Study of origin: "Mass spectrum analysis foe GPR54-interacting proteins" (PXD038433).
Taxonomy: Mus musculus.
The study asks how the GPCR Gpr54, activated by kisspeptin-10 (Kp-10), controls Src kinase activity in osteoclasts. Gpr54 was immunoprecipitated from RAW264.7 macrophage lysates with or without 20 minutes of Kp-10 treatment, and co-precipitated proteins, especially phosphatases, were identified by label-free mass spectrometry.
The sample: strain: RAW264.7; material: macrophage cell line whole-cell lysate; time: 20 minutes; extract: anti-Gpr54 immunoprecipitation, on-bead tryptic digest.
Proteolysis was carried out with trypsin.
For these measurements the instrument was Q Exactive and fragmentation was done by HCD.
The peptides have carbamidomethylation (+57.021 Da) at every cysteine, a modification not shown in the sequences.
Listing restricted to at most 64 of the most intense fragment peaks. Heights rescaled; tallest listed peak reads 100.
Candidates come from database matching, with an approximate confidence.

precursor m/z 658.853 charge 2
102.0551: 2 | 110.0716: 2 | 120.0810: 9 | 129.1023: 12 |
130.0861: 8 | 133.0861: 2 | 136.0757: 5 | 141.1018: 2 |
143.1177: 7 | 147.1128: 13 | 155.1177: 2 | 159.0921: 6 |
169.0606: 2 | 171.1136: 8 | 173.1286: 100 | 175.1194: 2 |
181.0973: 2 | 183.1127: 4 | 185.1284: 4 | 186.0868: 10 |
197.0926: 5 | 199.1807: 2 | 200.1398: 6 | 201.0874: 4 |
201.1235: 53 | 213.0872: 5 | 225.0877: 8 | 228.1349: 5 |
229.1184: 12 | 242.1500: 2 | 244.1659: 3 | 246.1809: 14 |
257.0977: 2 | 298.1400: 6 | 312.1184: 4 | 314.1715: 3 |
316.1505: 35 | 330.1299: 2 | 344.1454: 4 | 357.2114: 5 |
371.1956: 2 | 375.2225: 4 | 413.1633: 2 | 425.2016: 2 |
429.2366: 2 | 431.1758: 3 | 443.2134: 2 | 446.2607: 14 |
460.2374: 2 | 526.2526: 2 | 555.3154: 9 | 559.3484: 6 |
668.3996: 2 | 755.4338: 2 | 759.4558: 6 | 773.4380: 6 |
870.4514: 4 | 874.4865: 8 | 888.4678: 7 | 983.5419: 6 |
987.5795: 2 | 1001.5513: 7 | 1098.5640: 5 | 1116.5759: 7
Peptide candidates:
1. SLDLDGIIS(fo)EVK [85%]
Formula: C57H97N13O22; Matched intensity: 68%; Cleavages seen: 7 of 11; Source protein: Keratin, type II cytoskeletal 1 (Krt1, P04104); Protein positions: 352-363; Organism: Mus musculus
Interpreted peaks: {"147.1128": "y1", "246.1809": "y2", "375.2225": "y3", "773.4380": "y7", "888.4678": "y8", "1001.5513": "y9", "1116.5759": "y10", "201.1235": "b2", "316.1505": "b3", "429.2366": "b4", "129.1023": "y1-H2O", "130.0861": "y1-NH3", "357.2114": "y3-H2O", "755.4338": "y7-H2O", "870.4514": "y8-H2O", "983.5419": "y9-H2O", "1098.5640": "y10-H2O", "183.1127": "b2-H2O", "298.1400": "b3-H2O", "526.2526": "b5-H2O", "173.1286": "a2", "143.1177": "int. GI-CO", "171.1136": "int. GI", "229.1184": "int. LD", "344.1454": "int. DLD", "102.0551": "immonium E"}